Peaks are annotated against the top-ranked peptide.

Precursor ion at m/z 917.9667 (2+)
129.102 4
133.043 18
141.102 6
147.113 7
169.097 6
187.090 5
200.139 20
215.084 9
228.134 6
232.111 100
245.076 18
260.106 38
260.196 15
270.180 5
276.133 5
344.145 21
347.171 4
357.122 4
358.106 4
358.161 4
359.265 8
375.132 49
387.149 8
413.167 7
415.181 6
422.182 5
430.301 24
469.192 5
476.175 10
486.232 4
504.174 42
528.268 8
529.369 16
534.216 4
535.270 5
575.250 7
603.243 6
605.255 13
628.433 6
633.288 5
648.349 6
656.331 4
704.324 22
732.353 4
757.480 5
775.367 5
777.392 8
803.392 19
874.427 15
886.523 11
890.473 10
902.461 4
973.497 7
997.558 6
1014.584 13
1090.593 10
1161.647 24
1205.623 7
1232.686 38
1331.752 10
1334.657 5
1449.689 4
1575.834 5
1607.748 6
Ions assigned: 147.113 is y1+ | 260.196 is y2+ | 359.265 is y3+ | 430.301 is y4+ | 529.369 is y5+ | 628.433 is y6+ | 757.480 is y7+ | 886.523 is y8+ | 1014.584 is y9+ | 1161.647 is y10+ | 1232.686 is y11+ | 1331.752 is y12+ | 1575.834 is y14+ | 260.106 is b2+ | 375.132 is b3+ | 504.174 is b4+ | 603.243 is b5+ | 129.102 is y1-H2O+ | 997.558 is y9-NH3+ | 357.122 is b3-H2O+ | 133.043 is a1+ | 232.111 is a2+ | 575.250 is a5+ | 245.076 is internal-DE | 270.180 is internal-VVA | 276.133 is internal-FQ | 344.145 is internal-VDE | 347.171 is internal-AFQ | 358.161 is internal-EEV | 387.149 is internal-QEE | 415.181 is internal-DEVA | 534.216 is internal-FQEE
Peptide: C[Carbamidomethyl]VDEVAFQEEVVAVLK 99%
PTMs: carbamidomethylation on C1; Formula: C81H131N19O27S; Monoisotopic mass: 1833.9183 Da; Precursor mass error: +0.3 ppm; Explained intensity: 67%; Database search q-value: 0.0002; Order taken from the database: C1-V2

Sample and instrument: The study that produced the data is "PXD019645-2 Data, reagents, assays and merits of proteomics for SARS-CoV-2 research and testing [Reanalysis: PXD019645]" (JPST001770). Proteins were cut into peptides with trypsin. Source instrument: Orbitrap Fusion Lumos.